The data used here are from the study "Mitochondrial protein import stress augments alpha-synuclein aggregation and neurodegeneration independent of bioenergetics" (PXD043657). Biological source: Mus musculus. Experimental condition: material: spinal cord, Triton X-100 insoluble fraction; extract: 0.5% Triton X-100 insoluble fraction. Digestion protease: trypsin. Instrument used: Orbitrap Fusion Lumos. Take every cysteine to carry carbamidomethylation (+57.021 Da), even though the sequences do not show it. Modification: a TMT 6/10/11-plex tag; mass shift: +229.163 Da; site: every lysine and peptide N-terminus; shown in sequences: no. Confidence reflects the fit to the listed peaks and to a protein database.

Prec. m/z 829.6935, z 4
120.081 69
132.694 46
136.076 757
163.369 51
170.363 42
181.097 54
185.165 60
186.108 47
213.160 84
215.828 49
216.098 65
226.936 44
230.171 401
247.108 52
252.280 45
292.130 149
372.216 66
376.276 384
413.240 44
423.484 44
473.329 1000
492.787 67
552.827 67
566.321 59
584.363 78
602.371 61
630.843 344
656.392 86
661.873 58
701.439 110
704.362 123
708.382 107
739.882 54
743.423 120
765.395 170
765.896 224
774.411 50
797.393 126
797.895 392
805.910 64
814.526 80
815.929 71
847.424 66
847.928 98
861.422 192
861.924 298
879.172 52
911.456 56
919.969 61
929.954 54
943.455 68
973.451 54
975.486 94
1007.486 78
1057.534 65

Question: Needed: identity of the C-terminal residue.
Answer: Lysine, written K.

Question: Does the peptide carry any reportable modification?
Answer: Yes. Mods: oxidation on M9.

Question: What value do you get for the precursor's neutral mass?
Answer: 3314.745 Da, obtained as 4 × (m/z − 1.00728).

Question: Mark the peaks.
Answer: y2 (473.329), immonium Y (136.076), whole tag (230.171), y1 (376.276), b8++ (630.843), b12++ iso1 (861.924), b12++ (861.422), int. QY (292.130), b11++ (797.393), b9++ (704.362), b4 (743.423), y4 (701.439), int. VL (213.160), y5 (814.526), y3-H2O (584.363), immonium F (120.081), b6++ (492.787), b4++ (372.216), y3 (602.371), int. VL-CO (185.165), b7++ (566.321), b10++ (739.882)

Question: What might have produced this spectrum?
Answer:
* ERLDQLFEM[Oxidation]ADQYQYQVVLVEPK	confident

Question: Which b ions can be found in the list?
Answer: b4, b6, b7, b8, b9, b10, b11 and b12.

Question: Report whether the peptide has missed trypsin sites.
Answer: It contains 1, located after R2.

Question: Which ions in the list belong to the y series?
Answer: y1, y2, y3, y4 and y5.

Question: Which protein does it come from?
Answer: 2',3'-cyclic-nucleotide 3'-phosphodiesterase (Cnp, P16330), residues 128 to 150.